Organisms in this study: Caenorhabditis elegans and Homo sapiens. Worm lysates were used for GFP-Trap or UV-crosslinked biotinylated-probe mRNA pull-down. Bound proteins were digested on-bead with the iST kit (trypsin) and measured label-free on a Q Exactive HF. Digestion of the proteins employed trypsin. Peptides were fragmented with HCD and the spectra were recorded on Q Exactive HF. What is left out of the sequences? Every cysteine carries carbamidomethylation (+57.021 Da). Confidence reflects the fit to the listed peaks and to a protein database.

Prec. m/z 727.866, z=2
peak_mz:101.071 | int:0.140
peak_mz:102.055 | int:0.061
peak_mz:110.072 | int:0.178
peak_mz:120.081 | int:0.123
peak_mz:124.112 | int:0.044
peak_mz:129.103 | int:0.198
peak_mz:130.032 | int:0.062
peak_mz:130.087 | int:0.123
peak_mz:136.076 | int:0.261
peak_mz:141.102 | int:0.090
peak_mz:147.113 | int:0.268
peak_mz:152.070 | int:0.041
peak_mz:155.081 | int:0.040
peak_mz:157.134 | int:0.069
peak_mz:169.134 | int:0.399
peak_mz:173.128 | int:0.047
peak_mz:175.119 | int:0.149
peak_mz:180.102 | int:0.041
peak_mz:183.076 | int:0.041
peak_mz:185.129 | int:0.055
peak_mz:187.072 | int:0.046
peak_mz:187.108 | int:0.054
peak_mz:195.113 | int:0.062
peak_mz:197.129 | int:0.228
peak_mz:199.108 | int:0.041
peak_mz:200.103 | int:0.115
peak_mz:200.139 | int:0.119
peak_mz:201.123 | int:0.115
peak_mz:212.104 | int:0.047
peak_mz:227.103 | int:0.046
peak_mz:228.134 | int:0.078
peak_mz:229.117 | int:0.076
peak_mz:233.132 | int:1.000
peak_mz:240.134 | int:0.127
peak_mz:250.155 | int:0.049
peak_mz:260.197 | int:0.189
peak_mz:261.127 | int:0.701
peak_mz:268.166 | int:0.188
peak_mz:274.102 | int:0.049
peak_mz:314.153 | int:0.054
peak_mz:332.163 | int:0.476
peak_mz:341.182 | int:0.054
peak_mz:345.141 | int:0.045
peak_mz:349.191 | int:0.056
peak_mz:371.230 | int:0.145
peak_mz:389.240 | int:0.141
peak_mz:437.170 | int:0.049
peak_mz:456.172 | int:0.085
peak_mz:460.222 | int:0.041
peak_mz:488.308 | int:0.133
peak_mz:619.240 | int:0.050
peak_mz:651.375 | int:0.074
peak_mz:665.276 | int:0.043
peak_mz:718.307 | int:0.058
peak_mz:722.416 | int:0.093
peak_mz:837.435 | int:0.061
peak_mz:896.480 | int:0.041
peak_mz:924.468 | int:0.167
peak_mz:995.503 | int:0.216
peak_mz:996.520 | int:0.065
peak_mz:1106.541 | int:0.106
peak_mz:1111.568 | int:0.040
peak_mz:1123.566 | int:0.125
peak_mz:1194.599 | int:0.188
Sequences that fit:
  M(+15.99)LAQASDAYVELK - almost certain, 99%
PTMs: oxidation on M1
Monoisotopic mass: 1453.7123 Da
Matched intensity: 72%
Bond coverage: 11 of 12
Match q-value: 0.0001
Protein: Apoptosis-linked gene 2-interacting protein X 1 (alx-1, P34552)
Residues: 661-673
Taxon: Caenorhabditis elegans
Residues the ladder does not order: M1-L2
Peak annotations:
peak_mz:101.071 | int:0.140 | ion:immonium Q
peak_mz:102.055 | int:0.061 | ion:immonium E
peak_mz:110.072 | int:0.178 | ion:none
peak_mz:120.081 | int:0.123 | ion:none
peak_mz:124.112 | int:0.044 | ion:none
peak_mz:129.103 | int:0.198 | ion:y1-H2O
peak_mz:130.032 | int:0.062 | ion:none
peak_mz:130.087 | int:0.123 | ion:y1-NH3
peak_mz:136.076 | int:0.261 | ion:immonium Y
peak_mz:141.102 | int:0.090 | ion:none
peak_mz:147.113 | int:0.268 | ion:y1
peak_mz:152.070 | int:0.041 | ion:none
peak_mz:155.081 | int:0.040 | ion:none
peak_mz:157.134 | int:0.069 | ion:int(LA-CO)
peak_mz:169.134 | int:0.399 | ion:none
peak_mz:173.128 | int:0.047 | ion:none
peak_mz:175.119 | int:0.149 | ion:none
peak_mz:180.102 | int:0.041 | ion:none
peak_mz:183.076 | int:0.041 | ion:none
peak_mz:185.129 | int:0.055 | ion:int(LA)
peak_mz:187.072 | int:0.046 | ion:int(DA)
peak_mz:187.108 | int:0.054 | ion:none
peak_mz:195.113 | int:0.062 | ion:none
peak_mz:197.129 | int:0.228 | ion:b2-CH4SO
peak_mz:199.108 | int:0.041 | ion:none
peak_mz:200.103 | int:0.115 | ion:int(AQ)
peak_mz:200.139 | int:0.119 | ion:none
peak_mz:201.123 | int:0.115 | ion:int(VE-CO)
peak_mz:212.104 | int:0.047 | ion:none
peak_mz:227.103 | int:0.046 | ion:none
peak_mz:228.134 | int:0.078 | ion:none
peak_mz:229.117 | int:0.076 | ion:int(VE)
peak_mz:233.132 | int:1.000 | ion:a2
peak_mz:240.134 | int:0.127 | ion:none
peak_mz:250.155 | int:0.049 | ion:none
peak_mz:260.197 | int:0.189 | ion:y2
peak_mz:261.127 | int:0.701 | ion:b2
peak_mz:268.166 | int:0.188 | ion:b3-CH4SO
peak_mz:274.102 | int:0.049 | ion:int(ASD)
peak_mz:314.153 | int:0.054 | ion:b3-H2O
peak_mz:332.163 | int:0.476 | ion:b3
peak_mz:341.182 | int:0.054 | ion:none
peak_mz:345.141 | int:0.045 | ion:int(ASDA)
peak_mz:349.191 | int:0.056 | ion:none
peak_mz:371.230 | int:0.145 | ion:y3-H2O
peak_mz:389.240 | int:0.141 | ion:y3
peak_mz:437.170 | int:0.049 | ion:int(SDAY)
peak_mz:456.172 | int:0.085 | ion:none
peak_mz:460.222 | int:0.041 | ion:b4
peak_mz:488.308 | int:0.133 | ion:y4
peak_mz:619.240 | int:0.050 | ion:none
peak_mz:651.375 | int:0.074 | ion:y5
peak_mz:665.276 | int:0.043 | ion:none
peak_mz:718.307 | int:0.058 | ion:none
peak_mz:722.416 | int:0.093 | ion:y6
peak_mz:837.435 | int:0.061 | ion:y7
peak_mz:896.480 | int:0.041 | ion:none
peak_mz:924.468 | int:0.167 | ion:y8
peak_mz:995.503 | int:0.216 | ion:y9
peak_mz:996.520 | int:0.065 | ion:none
peak_mz:1106.541 | int:0.106 | ion:y10-NH3
peak_mz:1111.568 | int:0.040 | ion:none
peak_mz:1123.566 | int:0.125 | ion:y10
peak_mz:1194.599 | int:0.188 | ion:y11